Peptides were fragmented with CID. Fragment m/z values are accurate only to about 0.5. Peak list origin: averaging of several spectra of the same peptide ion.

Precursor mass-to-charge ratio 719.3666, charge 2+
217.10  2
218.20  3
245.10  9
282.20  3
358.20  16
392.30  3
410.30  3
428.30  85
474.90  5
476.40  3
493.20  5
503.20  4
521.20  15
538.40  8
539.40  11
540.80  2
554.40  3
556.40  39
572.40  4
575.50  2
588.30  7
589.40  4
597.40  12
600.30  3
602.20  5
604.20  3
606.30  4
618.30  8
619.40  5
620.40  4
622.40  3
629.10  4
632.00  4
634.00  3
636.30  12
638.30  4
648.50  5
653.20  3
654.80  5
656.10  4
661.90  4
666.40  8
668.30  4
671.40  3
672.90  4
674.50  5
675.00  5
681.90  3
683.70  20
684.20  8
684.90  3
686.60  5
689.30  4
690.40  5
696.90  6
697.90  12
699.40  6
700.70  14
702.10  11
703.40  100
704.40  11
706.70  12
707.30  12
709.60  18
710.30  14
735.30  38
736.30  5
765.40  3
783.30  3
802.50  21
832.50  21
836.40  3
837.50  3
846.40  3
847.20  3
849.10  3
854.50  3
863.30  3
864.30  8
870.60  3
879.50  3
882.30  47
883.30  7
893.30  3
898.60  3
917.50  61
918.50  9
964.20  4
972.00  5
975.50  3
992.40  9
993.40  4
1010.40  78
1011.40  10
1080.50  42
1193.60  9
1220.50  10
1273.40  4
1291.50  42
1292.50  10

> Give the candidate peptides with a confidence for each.
DELYDVFQPLAK
Probability correct: 99%

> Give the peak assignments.
217.10,a2
218.20,y2
245.10,b2
358.20,b3
410.30,y4-H2O
428.30,y4
493.20,a4
503.20,b4-H2O
521.20,b4
538.40,y5-H2O
539.40,y5-NH3
540.80,y9^2+
556.40,y5
597.40,y10^2+
618.30,b5-H2O
636.30,b5
703.40,y6
704.40,y6 isotope
707.30,a6
710.30,precursor-H2O^2+
735.30,b6
736.30,b6 isotope
802.50,y7
864.30,b7-H2O
882.30,b7
883.30,b7 isotope
917.50,y8
918.50,y8 isotope
992.40,b8-H2O
1010.40,b8
1011.40,b8 isotope
1080.50,y9
1193.60,y10
1220.50,b10
1291.50,b11
1292.50,b11 isotope

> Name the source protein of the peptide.
Putative protein disulfide-isomerase C1F5.02 (SPAC1F5.02, Q10057), residues 263 to 274.

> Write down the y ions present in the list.
y2, y4, y5, y6, y7, y8, y9 and y10.